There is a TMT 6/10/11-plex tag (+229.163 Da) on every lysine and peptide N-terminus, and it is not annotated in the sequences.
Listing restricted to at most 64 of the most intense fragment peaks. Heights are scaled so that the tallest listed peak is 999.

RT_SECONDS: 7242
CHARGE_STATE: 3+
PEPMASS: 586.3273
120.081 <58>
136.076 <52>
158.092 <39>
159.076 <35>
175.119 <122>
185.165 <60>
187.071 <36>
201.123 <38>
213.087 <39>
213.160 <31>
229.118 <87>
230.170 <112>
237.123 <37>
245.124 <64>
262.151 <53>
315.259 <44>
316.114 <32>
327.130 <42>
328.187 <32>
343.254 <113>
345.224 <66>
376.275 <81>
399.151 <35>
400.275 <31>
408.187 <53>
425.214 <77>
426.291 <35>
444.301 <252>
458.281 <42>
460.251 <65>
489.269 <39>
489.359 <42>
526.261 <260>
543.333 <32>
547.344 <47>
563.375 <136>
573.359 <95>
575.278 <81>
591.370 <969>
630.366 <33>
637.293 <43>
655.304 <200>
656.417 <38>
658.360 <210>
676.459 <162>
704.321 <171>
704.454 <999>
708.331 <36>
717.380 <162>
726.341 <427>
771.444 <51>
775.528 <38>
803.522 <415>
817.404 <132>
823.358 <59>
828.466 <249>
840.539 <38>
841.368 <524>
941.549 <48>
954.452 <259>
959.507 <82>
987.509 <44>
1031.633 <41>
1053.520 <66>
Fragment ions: 175.119 (y1 +R), 262.151 (y2 +S), 425.214 (y3 +Y), 526.261 (y4 +T), 655.304 (y5 +E), 726.341 (y6 +A), 841.368 (y7 +D), 954.452 (y8 +L), 1053.520 (y9 +V), 343.254 (b1 +L), 444.301 (b2 +T), 591.370 (b3 +F), 704.454 (b4 +I), 803.522 (b5 +V), 1031.633 (b7 +LD), 158.092 (y1-NH3), 245.124 (y2-NH3), 408.187 (y3-NH3), 637.293 (y5-H2O), 708.331 (y6-H2O), 823.358 (y7-H2O), 426.291 (b2-H2O), 573.359 (b3-H2O), 315.259 (a1), 563.375 (a3), 676.459 (a4), 775.528 (a5), 159.076 (int DA-CO), 185.165 (int IV-CO), 187.071 (int DA), 201.123 (int LD-CO), 213.160 (int IV), 229.118 (int LD), 316.114 (int DAE), 328.187 (int VLD), 120.081 (immonium F), 136.076 (immonium Y), 230.170 (tag ion)
Sequences that fit:
1. LTFIVLDAETYSR (99%)
Modifications: only the fixed ones | Formula: C78[13C]4H130N17[15N]O24 | Monoisotopic mass: 1755.9610 Da | Matched intensity: 76% | Bond coverage: 12 of 12 | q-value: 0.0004 | Protein's organism: Drosophila melanogaster | Neutral mass: 1755.960 Da | Order not fixed by the main ion series: none

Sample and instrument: The sample was sourced from Drosophila melanogaster. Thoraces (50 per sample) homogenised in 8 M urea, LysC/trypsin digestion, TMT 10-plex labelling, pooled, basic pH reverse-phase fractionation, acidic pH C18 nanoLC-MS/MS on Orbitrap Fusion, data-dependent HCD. The sample: run type: fraction series; strain: w1118; material: thorax (skeletal muscle), male; mixed conditions: age 1 week and 8 weeks; fraction: 11. Digestion of the proteins employed trypsin. Precursors were fragmented using HCD; instrument: Orbitrap Fusion.